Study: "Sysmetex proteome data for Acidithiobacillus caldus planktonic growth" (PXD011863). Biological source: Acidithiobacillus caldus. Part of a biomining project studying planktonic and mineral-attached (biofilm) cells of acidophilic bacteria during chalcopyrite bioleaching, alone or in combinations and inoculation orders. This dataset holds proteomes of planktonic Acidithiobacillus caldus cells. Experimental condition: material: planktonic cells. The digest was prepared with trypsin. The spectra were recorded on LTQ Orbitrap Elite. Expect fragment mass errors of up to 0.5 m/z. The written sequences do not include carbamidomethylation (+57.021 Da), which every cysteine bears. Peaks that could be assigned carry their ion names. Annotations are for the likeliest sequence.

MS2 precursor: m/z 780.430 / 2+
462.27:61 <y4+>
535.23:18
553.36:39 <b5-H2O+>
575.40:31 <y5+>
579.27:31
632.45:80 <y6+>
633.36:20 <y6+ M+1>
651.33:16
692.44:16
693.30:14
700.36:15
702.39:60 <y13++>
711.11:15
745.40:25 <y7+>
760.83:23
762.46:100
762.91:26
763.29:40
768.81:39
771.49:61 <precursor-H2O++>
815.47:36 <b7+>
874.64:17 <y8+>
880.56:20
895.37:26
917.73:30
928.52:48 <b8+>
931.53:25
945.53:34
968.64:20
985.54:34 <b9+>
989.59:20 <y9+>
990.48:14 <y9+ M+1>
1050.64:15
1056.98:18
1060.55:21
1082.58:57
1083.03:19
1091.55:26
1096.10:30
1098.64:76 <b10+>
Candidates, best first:
  [Carbamyl]-LLSTLDELGIDSLK (confidence 90%)
Mods: carbamylation on the N-terminus
Matched intensity: 47%
Bonds covered: 7 of 13
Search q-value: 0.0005
From protein: DNA-directed RNA polymerase subunit beta' (rpoC, A0A1E7YXM4)
Position in protein: 855-868
Species: Acidithiobacillus caldus
Observed mass: 1558.845 Da
Stretches of unproven order: L2-L5, D11-K14